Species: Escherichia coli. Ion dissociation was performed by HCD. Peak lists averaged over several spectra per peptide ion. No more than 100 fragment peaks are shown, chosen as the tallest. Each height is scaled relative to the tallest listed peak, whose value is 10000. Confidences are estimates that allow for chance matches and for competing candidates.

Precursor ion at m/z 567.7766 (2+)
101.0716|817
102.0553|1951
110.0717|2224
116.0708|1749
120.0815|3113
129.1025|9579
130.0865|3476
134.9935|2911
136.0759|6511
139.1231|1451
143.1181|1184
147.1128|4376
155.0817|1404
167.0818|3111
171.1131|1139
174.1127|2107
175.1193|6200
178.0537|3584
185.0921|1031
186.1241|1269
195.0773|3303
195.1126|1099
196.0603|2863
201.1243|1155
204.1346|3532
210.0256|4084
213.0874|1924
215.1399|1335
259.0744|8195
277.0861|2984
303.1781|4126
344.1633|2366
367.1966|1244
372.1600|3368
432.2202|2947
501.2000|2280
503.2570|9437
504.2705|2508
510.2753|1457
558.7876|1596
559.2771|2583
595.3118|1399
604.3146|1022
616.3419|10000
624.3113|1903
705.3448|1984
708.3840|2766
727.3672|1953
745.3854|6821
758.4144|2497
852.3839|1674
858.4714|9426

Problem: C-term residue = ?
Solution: Arginine, written R.

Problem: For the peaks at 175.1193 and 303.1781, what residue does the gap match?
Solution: The residue mass of glutamine (Q) is 128.0586, which matches the gap of 128.0588.

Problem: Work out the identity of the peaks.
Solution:
175.1193	y1 +R
303.1781	y2 +Q
432.2202	y3 +E
503.2570	y4 +A
616.3419	y5 +L
745.3854	y6 +E
858.4714	y7 +L
277.0861	b2 +EM[Oxidation]
213.0874	b2-CH4SO
259.0744	b2-H2O
372.1600	b3-H2O
501.2000	b4-H2O
102.0553	a1
101.0716	Imm-Q

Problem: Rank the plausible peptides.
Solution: EM[Oxidation]LELAEQR (confidence 99%)

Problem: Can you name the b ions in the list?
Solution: b2.

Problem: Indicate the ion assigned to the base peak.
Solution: m/z 616.3419 corresponds to y5, i.e. the last 5 residues (LAEQR), charge 1+.

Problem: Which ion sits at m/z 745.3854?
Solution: The ion observed at m/z 745.3854 is y6. It represents the last 6 residues (ELAEQR), charge 1+.